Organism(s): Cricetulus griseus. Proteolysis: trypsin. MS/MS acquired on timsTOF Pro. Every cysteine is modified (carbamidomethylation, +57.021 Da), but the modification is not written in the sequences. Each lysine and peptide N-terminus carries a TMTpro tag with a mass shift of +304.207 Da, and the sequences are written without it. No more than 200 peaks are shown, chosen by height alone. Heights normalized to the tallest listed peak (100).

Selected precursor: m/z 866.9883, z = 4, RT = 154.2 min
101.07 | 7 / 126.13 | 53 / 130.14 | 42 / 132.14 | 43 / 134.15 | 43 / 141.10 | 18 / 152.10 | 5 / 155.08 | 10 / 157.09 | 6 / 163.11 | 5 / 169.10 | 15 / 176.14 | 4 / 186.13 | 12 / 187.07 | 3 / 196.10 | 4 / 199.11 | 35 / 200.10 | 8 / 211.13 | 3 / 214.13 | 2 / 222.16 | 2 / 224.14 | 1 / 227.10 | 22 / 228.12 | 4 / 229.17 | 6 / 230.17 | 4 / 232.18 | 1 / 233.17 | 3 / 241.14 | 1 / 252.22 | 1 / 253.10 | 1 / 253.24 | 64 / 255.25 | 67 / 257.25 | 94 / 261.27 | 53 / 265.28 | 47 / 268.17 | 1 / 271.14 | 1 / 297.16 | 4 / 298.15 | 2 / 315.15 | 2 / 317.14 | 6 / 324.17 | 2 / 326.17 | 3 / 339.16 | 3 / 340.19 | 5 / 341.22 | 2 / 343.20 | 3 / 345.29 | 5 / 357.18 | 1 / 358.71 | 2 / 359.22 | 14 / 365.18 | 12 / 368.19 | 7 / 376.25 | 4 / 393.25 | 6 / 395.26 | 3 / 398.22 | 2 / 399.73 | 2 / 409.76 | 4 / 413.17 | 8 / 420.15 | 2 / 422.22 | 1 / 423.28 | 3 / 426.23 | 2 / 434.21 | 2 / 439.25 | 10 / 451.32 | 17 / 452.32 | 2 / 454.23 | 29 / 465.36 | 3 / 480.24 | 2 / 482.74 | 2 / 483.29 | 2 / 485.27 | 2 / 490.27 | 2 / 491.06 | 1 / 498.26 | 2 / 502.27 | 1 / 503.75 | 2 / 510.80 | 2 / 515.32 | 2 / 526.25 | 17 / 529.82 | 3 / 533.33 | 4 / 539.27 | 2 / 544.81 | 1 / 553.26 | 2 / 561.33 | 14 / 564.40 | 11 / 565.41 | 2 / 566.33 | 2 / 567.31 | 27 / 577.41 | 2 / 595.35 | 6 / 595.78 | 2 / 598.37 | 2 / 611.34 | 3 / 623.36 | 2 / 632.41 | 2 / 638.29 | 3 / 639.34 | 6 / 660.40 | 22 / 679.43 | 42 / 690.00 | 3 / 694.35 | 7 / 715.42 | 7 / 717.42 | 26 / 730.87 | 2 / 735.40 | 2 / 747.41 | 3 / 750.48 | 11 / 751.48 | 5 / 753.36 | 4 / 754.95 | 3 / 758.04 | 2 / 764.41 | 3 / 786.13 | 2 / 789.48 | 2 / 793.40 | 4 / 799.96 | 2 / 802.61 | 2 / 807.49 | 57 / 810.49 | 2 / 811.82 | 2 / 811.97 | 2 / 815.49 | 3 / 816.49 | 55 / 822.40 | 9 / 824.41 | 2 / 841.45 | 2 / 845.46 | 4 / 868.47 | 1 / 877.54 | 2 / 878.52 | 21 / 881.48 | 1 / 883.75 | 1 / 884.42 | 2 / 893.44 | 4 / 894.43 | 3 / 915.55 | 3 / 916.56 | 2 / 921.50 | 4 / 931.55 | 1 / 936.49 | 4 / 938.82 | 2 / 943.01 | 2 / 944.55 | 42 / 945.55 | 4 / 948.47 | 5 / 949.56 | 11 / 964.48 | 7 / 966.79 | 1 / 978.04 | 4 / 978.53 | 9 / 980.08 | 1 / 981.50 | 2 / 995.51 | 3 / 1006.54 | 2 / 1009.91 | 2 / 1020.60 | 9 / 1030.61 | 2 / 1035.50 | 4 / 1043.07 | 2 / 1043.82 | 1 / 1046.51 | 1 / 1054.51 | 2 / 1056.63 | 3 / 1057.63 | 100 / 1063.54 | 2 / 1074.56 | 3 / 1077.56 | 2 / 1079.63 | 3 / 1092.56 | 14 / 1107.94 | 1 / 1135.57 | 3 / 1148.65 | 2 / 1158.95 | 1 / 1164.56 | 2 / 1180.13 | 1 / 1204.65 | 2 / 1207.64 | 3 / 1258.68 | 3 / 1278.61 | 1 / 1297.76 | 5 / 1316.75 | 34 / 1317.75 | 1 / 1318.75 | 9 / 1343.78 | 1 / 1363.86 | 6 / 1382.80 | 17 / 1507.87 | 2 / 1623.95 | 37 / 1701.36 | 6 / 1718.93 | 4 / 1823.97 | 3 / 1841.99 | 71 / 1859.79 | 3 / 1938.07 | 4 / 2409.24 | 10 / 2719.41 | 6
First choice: AGQVGVQLPEVQLPEGELPAQAAAGADLK (99%)
Elemental formula: C141[13C]14H256N36[15N]4O48
Mass error: +2.0 ppm
Backbone bonds with an ion: 20 of 28
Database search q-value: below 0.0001
Taxon: Cricetulus griseus
Order not fixed by the main ion series: G2-Q3, P9-V11, P14-E17, P19-A20, G25-A26
Peak labels: 451.32 y1, 564.40 y2, 679.43 y3, 807.49 y5, 878.52 y6, 949.56 y7, 1020.60 y8, 510.80 y8++, 1148.65 y9, 1316.75 y11, 715.42 y12++, 1841.99 y16, 921.50 y16++, 978.04 y17++, 1204.65 y21++, 376.25 b1, 561.33 b3, 660.40 b4, 717.42 b5, 816.49 b6, 944.55 b7, 1057.63 b8, 1382.80 b11, 1623.95 b13, 789.48 y5-H2O, 931.55 y7-H2O, 1823.97 y16-H2O, 1938.07 y17-NH3, 533.33 a3, 632.41 a4, 916.56 a7, 199.11 internal-PE-CO, 200.10 internal-AQ, 227.10 internal-PE, 271.14 internal-AQA, 297.16 internal-PAQ, 326.17 internal-PEV, 340.19 internal-LPE, 341.22 internal-VQL, 368.19 internal-PAQA, 454.23 internal-PEVQ, 526.25 internal-PEGEL, 567.31 internal-PEVQL, 126.13 reporter, 130.14 reporter, 132.14 reporter, 134.15 reporter, 452.32 y1 M+1, 945.55 b7 M+1, 1317.75 y11 M+1